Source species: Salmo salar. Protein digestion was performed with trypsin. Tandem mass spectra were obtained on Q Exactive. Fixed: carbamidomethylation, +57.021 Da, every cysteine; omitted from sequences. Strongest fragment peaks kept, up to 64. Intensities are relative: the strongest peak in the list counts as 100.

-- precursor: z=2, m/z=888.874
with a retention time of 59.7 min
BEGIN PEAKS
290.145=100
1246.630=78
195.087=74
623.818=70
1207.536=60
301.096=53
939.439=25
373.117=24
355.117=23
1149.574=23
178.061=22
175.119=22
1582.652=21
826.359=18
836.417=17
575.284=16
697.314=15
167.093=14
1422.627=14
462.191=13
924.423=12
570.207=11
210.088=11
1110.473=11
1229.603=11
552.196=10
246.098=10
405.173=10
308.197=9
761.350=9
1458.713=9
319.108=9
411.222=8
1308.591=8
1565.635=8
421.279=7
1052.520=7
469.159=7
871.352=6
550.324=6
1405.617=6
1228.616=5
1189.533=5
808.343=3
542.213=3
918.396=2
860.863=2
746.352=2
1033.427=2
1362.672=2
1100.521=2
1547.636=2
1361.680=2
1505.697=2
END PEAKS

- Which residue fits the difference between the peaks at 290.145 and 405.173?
  For a gap of 115.028, the match is asparagine (N) with deamidation, with residue mass 115.027.

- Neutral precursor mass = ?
  1775.733 Da, the result of (m/z minus 1.00728) times 2.

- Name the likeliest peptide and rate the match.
  GHCNTPGEYWLGN(+0.98)DR (confidence 99%)

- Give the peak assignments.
  167.093 (a2), 175.119 (y1), 195.087 (b2), 290.145 (y2), 355.117 (b3), 405.173 (y3), 462.191 (y4), 469.159 (b4), 542.213 (a5), 552.196 (b5-18), 570.207 (b5), 575.284 (y5), 746.352 (internal PGEYWL), 761.350 (y6), 924.423 (y7), 1110.473 (y9), 1189.533 (y10-18), 1207.536 (y10), 1308.591 (y11), 1405.617 (y12-17), 1422.627 (y12), 1565.635 (y13-17), 1582.652 (y13)

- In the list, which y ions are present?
  y1, y2, y3, y4, y5, y6, y7, y9, y10, y11, y12 and y13.